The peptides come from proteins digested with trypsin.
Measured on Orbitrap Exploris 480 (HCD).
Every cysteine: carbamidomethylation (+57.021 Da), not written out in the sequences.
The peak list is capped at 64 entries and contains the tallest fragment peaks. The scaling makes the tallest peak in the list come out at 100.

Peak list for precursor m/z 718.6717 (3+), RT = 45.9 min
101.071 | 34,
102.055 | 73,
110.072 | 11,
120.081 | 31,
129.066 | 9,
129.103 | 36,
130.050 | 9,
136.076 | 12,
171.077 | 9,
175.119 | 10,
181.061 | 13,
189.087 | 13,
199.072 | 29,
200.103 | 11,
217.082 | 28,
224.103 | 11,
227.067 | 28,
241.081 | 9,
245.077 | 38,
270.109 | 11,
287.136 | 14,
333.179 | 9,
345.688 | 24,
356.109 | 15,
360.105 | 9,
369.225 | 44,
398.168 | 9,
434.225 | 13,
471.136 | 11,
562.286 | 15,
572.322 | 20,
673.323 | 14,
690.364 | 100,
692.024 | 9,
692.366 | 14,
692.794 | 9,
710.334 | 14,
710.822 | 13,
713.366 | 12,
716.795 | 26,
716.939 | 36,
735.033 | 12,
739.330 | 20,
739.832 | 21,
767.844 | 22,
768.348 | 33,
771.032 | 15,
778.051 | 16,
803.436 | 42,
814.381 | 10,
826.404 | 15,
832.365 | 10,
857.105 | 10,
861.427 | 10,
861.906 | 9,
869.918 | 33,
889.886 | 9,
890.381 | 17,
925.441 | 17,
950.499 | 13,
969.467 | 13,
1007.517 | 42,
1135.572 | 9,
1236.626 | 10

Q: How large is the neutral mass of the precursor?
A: Mass (neutral) 2152.993 Da, computed as (m/z − 1.00728) × 3.

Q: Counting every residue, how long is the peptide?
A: 20 residues long.

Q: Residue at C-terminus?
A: K, lysine.

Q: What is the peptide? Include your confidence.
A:
1. ESAQSGKDN(deam)TQGFLQQTGEK: fairly confident

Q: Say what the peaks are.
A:
101.071 → imm. Q
102.055 → a1
120.081 → imm. F
129.103 → y1-H2O
189.087 → a2
199.072 → b2-H2O
217.082 → b2
270.109 → b3-H2O
287.136 → internal SAQ
333.179 → y3
398.168 → b4-H2O
434.225 → y4
562.286 → y5
673.323 → y6-NH3
803.436 → y7
826.404 → y15++
869.918 → y16++
925.441 → y17-NH3++
950.499 → y8
969.467 → y18++
1007.517 → y9
1135.572 → y10
1236.626 → y11

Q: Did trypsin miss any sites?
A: n = 1; after K7.